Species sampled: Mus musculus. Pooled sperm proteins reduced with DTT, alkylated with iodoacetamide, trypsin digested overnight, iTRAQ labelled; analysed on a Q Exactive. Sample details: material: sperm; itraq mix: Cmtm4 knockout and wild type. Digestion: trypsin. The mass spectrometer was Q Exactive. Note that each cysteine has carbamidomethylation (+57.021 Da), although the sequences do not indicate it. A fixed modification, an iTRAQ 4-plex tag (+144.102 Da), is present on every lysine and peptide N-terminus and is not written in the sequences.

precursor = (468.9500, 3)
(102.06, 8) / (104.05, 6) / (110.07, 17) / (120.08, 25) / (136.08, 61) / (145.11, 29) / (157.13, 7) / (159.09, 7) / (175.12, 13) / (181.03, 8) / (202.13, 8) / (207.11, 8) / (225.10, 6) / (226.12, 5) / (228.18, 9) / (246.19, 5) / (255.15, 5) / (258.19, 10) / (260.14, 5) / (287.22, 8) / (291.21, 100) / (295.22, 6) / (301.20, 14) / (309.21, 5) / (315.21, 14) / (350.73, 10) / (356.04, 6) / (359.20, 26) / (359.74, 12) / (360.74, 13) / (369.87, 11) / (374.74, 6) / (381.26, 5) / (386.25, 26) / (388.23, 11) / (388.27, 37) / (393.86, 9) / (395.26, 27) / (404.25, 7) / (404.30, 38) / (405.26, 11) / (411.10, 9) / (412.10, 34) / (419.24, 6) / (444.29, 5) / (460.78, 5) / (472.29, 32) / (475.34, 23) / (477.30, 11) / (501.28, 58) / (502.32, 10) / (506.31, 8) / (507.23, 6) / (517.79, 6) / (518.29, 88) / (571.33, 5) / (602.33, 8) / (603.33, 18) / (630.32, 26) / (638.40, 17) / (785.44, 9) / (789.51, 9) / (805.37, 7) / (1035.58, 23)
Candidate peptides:
#1 DVLMISLTPK (prob. 0.99)
Mods: only the fixed ones
Elemental formula: C58[13C]6H113N13[15N]2O17S
Precursor mass error: -1.4 ppm
Explained intensity: 25%
Bonds covered: 6 of 9
Precursor neutral mass: 1403.828 Da
Ion assignments:
(102.06, 8) [unknown] / (104.05, 6) [imm. M] / (110.07, 17) [unknown] / (120.08, 25) [unknown] / (136.08, 61) [unknown] / (145.11, 29) [tag ion] / (157.13, 7) [unknown] / (159.09, 7) [unknown] / (175.12, 13) [unknown] / (181.03, 8) [unknown] / (202.13, 8) [unknown] / (207.11, 8) [unknown] / (225.10, 6) [unknown] / (226.12, 5) [unknown] / (228.18, 9) [unknown] / (246.19, 5) [unknown] / (255.15, 5) [unknown] / (258.19, 10) [unknown] / (260.14, 5) [b1] / (287.22, 8) [unknown] / (291.21, 100) [y1] / (295.22, 6) [unknown] / (301.20, 14) [unknown] / (309.21, 5) [unknown] / (315.21, 14) [unknown] / (350.73, 10) [unknown] / (356.04, 6) [unknown] / (359.20, 26) [b2] / (359.74, 12) [unknown] / (360.74, 13) [unknown] / (369.87, 11) [unknown] / (374.74, 6) [unknown] / (381.26, 5) [unknown] / (386.25, 26) [unknown] / (388.23, 11) [unknown] / (388.27, 37) [y2] / (393.86, 9) [unknown] / (395.26, 27) [unknown] / (404.25, 7) [unknown] / (404.30, 38) [unknown] / (405.26, 11) [unknown] / (411.10, 9) [unknown] / (412.10, 34) [unknown] / (419.24, 6) [unknown] / (444.29, 5) [a3] / (460.78, 5) [unknown] / (472.29, 32) [b3] / (475.34, 23) [unknown] / (477.30, 11) [unknown] / (501.28, 58) [unknown] / (502.32, 10) [unknown] / (506.31, 8) [unknown] / (507.23, 6) [unknown] / (517.79, 6) [unknown] / (518.29, 88) [unknown] / (571.33, 5) [unknown] / (602.33, 8) [unknown] / (603.33, 18) [b4] / (630.32, 26) [unknown] / (638.40, 17) [unknown] / (785.44, 9) [b6-H2O] / (789.51, 9) [unknown] / (805.37, 7) [unknown] / (1035.58, 23) [unknown]